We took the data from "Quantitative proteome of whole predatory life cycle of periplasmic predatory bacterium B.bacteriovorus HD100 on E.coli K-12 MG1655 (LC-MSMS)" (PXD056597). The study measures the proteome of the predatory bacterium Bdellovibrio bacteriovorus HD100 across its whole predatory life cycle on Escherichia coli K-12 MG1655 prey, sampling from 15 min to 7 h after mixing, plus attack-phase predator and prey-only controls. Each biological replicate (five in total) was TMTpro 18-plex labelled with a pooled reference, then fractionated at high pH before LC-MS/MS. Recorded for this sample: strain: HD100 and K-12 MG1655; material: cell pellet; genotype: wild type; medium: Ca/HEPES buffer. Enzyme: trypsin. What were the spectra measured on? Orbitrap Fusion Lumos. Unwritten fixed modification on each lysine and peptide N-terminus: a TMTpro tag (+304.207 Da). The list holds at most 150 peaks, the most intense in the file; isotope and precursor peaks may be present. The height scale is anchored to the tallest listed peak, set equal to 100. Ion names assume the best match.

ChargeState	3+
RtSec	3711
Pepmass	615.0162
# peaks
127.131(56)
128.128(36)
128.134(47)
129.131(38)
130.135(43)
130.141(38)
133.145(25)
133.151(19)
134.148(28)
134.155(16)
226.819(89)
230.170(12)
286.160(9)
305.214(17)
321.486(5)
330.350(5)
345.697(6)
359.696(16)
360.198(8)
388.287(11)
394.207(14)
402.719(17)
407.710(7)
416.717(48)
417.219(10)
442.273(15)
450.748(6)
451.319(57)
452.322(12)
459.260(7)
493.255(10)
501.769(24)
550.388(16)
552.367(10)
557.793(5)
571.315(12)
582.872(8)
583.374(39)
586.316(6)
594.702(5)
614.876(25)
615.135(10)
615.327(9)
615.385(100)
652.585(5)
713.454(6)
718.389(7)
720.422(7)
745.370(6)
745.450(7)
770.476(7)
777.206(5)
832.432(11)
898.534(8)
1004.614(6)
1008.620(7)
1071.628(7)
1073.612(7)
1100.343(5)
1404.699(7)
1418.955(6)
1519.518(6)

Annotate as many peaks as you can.
451.32 -> y1, 550.39 -> y2, 713.45 -> y3, 770.48 -> y4, 898.53 -> y6, 442.27 -> b1, 571.32 -> b2, 286.16 -> b2++, 718.39 -> b3, 359.70 -> b3++, 832.43 -> b4, 416.72 -> b4++, 501.77 -> b6++, 407.71 -> b4-H2O++, 493.26 -> b6-NH3++, 305.21 -> cleaved tag, 127.13 -> reporter, 128.13 -> reporter, 128.13 -> reporter, 129.13 -> reporter, 130.14 -> reporter, 130.14 -> reporter, 133.15 -> reporter, 133.15 -> reporter, 134.15 -> reporter, 134.16 -> reporter, 360.20 -> b3++ isotope, 417.22 -> b4++ isotope, 452.32 -> y1 isotope

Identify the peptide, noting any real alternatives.
HEFNLGAGYVK - 99%